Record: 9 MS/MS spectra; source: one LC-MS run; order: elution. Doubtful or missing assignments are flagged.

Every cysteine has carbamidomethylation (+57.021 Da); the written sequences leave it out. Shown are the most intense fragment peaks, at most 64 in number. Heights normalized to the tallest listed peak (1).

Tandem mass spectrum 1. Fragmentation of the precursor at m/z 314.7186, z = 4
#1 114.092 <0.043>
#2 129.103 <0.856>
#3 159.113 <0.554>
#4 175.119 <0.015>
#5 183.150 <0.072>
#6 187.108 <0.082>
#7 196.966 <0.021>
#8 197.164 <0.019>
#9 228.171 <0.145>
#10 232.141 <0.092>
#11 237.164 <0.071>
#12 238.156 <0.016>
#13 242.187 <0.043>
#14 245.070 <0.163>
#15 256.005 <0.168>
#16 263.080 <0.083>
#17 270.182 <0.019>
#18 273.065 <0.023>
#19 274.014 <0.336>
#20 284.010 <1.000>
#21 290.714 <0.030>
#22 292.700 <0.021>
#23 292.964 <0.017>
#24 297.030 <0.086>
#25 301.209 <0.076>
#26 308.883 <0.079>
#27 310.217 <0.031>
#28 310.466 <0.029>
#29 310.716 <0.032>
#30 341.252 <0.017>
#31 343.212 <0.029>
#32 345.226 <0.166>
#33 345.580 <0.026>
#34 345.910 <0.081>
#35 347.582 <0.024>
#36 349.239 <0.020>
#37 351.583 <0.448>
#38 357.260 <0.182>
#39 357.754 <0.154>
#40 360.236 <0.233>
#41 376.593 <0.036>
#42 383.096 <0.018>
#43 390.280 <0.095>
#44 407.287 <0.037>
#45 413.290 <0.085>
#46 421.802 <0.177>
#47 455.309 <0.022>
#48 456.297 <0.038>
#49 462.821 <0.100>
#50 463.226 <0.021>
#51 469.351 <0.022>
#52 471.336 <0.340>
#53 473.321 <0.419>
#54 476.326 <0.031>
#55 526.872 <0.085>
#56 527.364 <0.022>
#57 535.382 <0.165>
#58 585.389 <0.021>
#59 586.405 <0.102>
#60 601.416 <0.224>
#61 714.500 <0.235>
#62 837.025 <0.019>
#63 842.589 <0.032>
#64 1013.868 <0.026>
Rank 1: SVKVKIKLGRK
Probability correct: 99%
Close rivals: nothing close
Precursor mass error: -3.7 ppm; Share of listed intensity explained: 58%; Bonds covered: 8 of 10; Source protein: SWI/SNF-related matrix-associated actin-dependent regulator of chromatin subfamily A member 4 (SMARCA4, P51532); Protein's organism: Homo sapiens
Labelled peaks:
ion	m/z
y1-H2O+	129.103
a2+	159.113
b2+	187.108
int(VK)	228.171
y4++	237.164
int(KI)	242.187
y5-NH3++	292.700
y10++++	292.964
y5++	301.209
precursor-H2O++++	310.217
precursor-NH3++++	310.466
precursor-NH3++++ isotope	310.716
int(VKI)	341.252
y3-NH3+	343.212
y6-NH3++	349.239
y9+++	357.260
y6++	357.754
y3+	360.236
y10+++	390.280
y7-NH3++	413.290
y7++	421.802
y4-H2O+	455.309
y4-NH3+	456.297
y8-NH3++	462.821
int(KVKI)	469.351
y8++	471.336
y4+	473.321
y9-NH3++	526.872
y9++	535.382
y5+	601.416
y6+	714.500
y7+	842.589

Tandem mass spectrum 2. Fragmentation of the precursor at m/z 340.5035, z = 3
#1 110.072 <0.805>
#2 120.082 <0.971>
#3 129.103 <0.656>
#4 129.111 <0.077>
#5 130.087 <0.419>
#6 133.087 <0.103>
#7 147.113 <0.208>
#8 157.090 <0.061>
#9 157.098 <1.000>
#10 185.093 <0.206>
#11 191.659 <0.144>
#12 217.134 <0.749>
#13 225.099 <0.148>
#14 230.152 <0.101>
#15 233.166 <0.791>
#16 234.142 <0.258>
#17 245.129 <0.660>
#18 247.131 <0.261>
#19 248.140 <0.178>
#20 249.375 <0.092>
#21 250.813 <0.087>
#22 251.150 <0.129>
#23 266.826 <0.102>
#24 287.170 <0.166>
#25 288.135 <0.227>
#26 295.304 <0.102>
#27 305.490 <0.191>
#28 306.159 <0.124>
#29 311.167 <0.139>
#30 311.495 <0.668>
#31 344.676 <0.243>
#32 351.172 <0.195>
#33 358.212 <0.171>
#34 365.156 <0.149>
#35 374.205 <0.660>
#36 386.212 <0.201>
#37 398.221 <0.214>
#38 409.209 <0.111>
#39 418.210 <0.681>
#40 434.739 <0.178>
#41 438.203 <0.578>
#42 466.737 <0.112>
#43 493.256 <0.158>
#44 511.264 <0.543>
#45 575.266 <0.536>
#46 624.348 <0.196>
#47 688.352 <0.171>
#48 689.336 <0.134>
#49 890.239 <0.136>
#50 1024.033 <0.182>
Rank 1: SPFLHSGM(+15.99)K
Probability correct: 99%
Close rivals: nothing close
Precursor mass error: -1.9 ppm; Share of listed intensity explained: 77%; Bonds covered: 7 of 8; Source protein: AT-rich interactive domain-containing protein 1A (ARID1A, O14497); Protein's organism: Homo sapiens
Labelled peaks:
ion	m/z
imm. H	110.072
imm. F	120.082
y1-H2O+	129.103
y1-NH3+	130.087
y1+	147.113
a2+	157.098
b2+	185.093
int(PF-CO)	217.134
int(HS)	225.099
y2-CH4SO+	230.152
int(PF)	245.129
int(LH)	251.150
y3-CH4SO+	287.170
y5++	288.135
y8+++	311.495
y6++	344.676
y3+	351.172
int(PFL)	358.212
y4-CH4SO+	374.205
y7-CH4SO++	386.212
int(FLH)	398.221
y7-H2O++	409.209
y7++	418.210
y8-CH4SO++	434.739
y4+	438.203
y8++	466.737
y5-CH4SO+	511.264
y5+	575.266
y6-CH4SO+	624.348
y6+	688.352

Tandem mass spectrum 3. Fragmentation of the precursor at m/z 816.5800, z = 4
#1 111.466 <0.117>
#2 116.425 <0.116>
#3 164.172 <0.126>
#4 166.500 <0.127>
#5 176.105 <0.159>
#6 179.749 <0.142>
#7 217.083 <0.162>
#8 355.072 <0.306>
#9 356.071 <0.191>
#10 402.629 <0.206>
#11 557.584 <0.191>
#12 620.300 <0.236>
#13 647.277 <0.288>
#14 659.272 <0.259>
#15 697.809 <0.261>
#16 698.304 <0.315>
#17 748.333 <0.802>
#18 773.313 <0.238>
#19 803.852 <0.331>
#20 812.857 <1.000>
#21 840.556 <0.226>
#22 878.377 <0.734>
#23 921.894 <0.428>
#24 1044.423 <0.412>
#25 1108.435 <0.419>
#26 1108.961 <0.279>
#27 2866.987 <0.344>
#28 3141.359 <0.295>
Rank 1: GGTMTDLDEQEDESMETTGKDEDENSTGNK
Probability correct: 90%
Close rivals: nothing close
Precursor mass error: +0.7 ppm; Share of listed intensity explained: 60%; Bonds covered: 8 of 29; Source protein: SWI/SNF complex subunit SMARCC2 (SMARCC2, Q8TAQ2); Protein's organism: Homo sapiens
Labelled peaks:
ion	m/z
int(TD)	217.083
y6+	620.300
y12++	647.277
y13++	697.809
y13++ isotope	698.304
y14++	748.333
b8-H2O+	773.313
y15-H2O++	803.852
y15++	812.857
y16++	878.377
y17++	921.894
y10+	1108.435

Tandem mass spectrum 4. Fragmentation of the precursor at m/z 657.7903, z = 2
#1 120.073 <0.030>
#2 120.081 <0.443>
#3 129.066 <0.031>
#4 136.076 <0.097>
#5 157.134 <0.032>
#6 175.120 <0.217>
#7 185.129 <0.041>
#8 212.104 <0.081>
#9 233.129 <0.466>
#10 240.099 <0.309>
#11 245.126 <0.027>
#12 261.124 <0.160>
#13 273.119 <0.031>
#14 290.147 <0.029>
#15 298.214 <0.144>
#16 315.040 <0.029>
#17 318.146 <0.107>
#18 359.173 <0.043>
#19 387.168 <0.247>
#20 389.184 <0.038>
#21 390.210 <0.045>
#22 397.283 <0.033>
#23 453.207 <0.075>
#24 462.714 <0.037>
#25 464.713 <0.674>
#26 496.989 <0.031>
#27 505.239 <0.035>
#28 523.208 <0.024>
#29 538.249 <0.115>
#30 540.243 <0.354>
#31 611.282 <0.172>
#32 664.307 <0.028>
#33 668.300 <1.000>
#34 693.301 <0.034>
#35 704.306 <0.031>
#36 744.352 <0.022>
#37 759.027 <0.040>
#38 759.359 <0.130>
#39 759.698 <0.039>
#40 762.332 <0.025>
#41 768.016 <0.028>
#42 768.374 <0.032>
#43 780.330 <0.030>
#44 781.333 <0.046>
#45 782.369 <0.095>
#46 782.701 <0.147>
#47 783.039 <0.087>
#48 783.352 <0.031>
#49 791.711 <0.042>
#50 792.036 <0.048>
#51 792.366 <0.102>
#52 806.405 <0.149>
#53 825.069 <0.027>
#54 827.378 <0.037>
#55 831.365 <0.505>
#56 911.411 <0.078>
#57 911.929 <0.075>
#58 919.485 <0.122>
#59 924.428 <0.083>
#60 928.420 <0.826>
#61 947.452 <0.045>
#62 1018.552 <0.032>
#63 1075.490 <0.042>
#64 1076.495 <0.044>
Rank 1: (-17.03)-QQFPYGASYDR
Probability correct: 99%
Close rivals: nothing close
Precursor mass error: -1.2 ppm; Share of listed intensity explained: 74%; Bonds covered: 9 of 10; Source protein: AT-rich interactive domain-containing protein 1B (ARID1B, Q8NFD5); Protein's organism: Homo sapiens
Labelled peaks:
ion	m/z
imm. F	120.081
int(GA)	129.066
imm. Y	136.076
y1+	175.120
a2+	212.104
int(PY-CO)	233.129
b2+	240.099
int(PY)	261.124
y2-NH3+	273.119
y2+	290.147
int(PYG)	318.146
a3+	359.173
b3+	387.168
int(PYGA)	389.184
y3+	453.207
y8++	464.713
y9++	538.249
y4+	540.243
y5+	611.282
y6+	668.300
b6+	704.306
y7+	831.365
y8+	928.420
y9+	1075.490
y9+ isotope	1076.495

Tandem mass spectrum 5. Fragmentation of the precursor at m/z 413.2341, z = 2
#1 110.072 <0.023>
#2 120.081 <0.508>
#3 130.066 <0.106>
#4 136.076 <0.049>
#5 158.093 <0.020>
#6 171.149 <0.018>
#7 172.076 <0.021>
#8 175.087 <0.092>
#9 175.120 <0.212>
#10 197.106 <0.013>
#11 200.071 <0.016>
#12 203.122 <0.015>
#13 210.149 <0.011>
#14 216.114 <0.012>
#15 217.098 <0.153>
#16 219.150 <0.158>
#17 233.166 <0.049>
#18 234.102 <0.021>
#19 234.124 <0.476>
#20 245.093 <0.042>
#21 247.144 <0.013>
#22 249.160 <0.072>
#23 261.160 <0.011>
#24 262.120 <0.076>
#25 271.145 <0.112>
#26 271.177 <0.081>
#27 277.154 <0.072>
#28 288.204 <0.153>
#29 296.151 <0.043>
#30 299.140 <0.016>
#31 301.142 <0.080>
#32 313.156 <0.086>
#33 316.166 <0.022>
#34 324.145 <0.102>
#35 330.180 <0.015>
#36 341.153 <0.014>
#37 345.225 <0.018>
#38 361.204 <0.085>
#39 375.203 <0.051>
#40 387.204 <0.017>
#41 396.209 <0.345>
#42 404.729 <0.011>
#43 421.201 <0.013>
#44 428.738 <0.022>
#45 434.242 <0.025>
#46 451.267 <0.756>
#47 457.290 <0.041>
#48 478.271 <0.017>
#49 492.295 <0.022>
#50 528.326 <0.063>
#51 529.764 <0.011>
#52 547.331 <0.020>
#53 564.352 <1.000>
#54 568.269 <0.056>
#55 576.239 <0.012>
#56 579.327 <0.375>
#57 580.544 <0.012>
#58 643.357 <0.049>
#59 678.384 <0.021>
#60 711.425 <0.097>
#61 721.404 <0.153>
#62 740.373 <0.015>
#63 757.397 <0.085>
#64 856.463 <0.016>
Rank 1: NFLYLR
Probability correct: 99%
Close rivals: nothing close
Precursor mass error: -1.0 ppm; Share of listed intensity explained: 59%; Bonds covered: 5 of 5; Source protein: SWI/SNF-related matrix-associated actin-dependent regulator of chromatin subfamily A member 2 (SMARCA2, P51531); Protein's organism: Homo sapiens
Labelled peaks:
ion	m/z
imm. F	120.081
imm. Y	136.076
y1-NH3+	158.093
y1+	175.120
int(FL-CO)	233.166
a2+	234.124
b2-NH3+	245.093
int(LY-CO)	249.160
int(FL)	261.160
b2+	262.120
y2-NH3+	271.177
int(LY)	277.154
y2+	288.204
b3+	375.203
y3-NH3+	434.242
y3+	451.267
y4-NH3+	547.331
y4+	564.352
y5+	711.425

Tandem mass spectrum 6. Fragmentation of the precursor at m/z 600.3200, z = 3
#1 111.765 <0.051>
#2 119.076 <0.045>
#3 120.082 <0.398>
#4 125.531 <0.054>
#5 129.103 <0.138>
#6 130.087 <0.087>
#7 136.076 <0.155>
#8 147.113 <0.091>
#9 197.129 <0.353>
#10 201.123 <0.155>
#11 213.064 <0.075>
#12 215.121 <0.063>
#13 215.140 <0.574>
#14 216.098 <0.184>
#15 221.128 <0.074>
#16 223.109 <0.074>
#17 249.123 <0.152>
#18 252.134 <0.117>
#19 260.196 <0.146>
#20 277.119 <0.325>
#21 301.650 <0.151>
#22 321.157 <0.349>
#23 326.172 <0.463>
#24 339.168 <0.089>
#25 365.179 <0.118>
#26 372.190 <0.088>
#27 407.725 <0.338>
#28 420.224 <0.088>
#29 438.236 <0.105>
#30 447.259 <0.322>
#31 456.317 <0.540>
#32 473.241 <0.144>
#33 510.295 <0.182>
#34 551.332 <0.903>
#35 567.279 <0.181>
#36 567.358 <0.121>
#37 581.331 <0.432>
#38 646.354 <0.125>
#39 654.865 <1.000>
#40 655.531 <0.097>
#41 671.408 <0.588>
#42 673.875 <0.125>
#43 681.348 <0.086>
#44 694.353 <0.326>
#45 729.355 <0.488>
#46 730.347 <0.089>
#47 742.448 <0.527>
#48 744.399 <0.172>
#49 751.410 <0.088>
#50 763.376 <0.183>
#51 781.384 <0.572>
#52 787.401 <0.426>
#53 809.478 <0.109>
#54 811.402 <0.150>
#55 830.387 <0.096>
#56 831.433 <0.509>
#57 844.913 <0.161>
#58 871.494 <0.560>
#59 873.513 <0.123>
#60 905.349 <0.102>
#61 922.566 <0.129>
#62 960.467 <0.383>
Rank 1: EITFPPGSVEASQPVLK
Probability correct: 90%
Close rivals: nothing close
Precursor mass error: -7.3 ppm; Share of listed intensity explained: 41%; Bonds covered: 7 of 16; Source protein: AT-rich interactive domain-containing protein 1B (ARID1B, Q8NFD5); Protein's organism: Homo sapiens
Labelled peaks:
ion	m/z
imm. F	120.082
y1-H2O+	129.103
y1-NH3+	130.087
y1+	147.113
a2+	215.140
int(PPG)	252.134
y2+	260.196
b3-H2O+	326.172
int(PPGS)	339.168
int(PPGSV)	438.236
y4+	456.317
b4-H2O+	473.241
int(PPGSVE)	567.279
y5-NH3+	567.358
y13-NH3++	646.354
y13++	654.865
y6+	671.408
y7+	742.448
b8-H2O+	811.402
y8+	871.494

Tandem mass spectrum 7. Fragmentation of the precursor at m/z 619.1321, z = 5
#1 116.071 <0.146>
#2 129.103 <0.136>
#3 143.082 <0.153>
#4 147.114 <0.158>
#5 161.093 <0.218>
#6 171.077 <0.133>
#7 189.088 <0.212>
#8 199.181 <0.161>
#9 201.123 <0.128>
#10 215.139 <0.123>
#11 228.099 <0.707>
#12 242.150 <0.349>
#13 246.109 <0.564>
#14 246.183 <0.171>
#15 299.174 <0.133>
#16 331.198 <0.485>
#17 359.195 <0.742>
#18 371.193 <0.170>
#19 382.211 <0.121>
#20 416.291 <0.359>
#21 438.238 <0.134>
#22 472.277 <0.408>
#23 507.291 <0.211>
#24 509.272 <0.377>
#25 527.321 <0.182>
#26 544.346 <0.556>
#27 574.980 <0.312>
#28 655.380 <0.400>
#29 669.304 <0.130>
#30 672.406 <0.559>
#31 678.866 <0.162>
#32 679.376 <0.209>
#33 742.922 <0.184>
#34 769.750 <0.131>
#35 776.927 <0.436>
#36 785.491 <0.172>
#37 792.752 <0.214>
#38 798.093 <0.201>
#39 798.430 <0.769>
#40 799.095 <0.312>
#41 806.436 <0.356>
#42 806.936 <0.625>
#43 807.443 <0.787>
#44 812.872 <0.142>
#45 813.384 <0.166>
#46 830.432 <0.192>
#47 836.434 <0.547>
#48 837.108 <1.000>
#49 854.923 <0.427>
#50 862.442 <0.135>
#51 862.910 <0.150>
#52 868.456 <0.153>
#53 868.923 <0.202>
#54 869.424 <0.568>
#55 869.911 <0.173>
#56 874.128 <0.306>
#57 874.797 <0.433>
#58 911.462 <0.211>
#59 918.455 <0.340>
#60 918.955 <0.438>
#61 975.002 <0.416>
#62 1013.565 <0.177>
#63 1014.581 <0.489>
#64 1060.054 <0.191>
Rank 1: STGLILDSGATHTTAIPVHDGYVLQQGIVK
Probability correct: 90%
Close rivals: nothing close
Precursor mass error: -3.5 ppm; Share of listed intensity explained: 41%; Bonds covered: 14 of 29; Source protein: Actin-like protein 6A (ACTL6A, O96019); Protein's organism: Homo sapiens
Labelled peaks:
ion	m/z
y1-H2O+	129.103
y1+	147.114
a2+	161.093
b2-H2O+	171.077
b2+	189.088
b3-H2O+	228.099
b3+	246.109
y2+	246.183
int(QGI)	299.174
a4+	331.198
b4+	359.195
y4+	416.291
b5+	472.277
y5-NH3+	527.321
y5+	544.346
y6-NH3+	655.380
int(PVHDGY)	669.304
y6+	672.406
y12++	678.866
y14++	776.927
y7+	785.491
y23+++	798.093
y24+++	836.434
b18++	868.456
y25+++	874.128

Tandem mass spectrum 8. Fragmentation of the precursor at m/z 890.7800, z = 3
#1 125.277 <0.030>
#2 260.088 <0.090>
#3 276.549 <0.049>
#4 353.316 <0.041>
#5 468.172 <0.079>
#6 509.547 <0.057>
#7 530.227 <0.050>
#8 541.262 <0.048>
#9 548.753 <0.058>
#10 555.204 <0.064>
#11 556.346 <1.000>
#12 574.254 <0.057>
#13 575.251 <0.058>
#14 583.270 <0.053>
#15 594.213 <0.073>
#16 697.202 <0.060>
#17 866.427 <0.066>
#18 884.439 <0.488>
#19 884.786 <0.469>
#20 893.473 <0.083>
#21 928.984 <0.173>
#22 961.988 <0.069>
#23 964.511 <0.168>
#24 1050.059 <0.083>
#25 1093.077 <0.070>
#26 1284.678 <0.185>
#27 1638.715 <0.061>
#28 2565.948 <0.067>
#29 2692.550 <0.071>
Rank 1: QPSGDSGLAAETSAISQDLEGVPPSKK picked at isotope +1
Probability correct: 60%
Close rivals: nothing close
Labelled peaks:
ion	m/z
int(SGD)	260.088
b5-NH3+	468.172
b6-NH3+	555.204
y5+	556.346
precursor-H2O+++	884.439
precursor-NH3+++	884.786
y17++	893.473
y18++	928.984
y19++	964.511
y22++	1093.077
y12+	1284.678

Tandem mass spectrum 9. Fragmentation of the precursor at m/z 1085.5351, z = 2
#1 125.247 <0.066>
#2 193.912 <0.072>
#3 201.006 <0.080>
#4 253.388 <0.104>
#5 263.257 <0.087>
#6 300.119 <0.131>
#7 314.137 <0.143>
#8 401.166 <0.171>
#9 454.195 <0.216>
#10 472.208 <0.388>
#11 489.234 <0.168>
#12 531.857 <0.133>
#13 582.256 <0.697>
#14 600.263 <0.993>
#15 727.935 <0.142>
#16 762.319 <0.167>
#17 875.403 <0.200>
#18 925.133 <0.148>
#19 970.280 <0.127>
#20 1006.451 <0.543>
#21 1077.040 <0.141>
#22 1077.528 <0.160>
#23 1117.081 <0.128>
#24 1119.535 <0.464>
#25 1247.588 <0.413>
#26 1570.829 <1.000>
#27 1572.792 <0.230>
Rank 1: TPDSAQPLLQLMLDVEEDR
Probability correct: 99%
Close rivals: nothing close
Precursor mass error: -3.1 ppm; Share of listed intensity explained: 78%; Bonds covered: 9 of 18; Source protein: Receptor-type tyrosine-protein phosphatase R (PTPRR, Q15256); Protein's organism: Homo sapiens
Labelled peaks:
ion	m/z
int(PDS)	300.119
b3+	314.137
b4+	401.166
b5-H2O+	454.195
b5+	472.208
b6-H2O+	582.256
b6+	600.263
y6+	762.319
y7+	875.403
y8+	1006.451
precursor-NH3++	1077.040
y9+	1119.535
y10+	1247.588
y13+	1570.829

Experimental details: Sample source (organism): Homo sapiens. The proteins had been digested by trypsin. The technique used to fragment the peptides was HCD.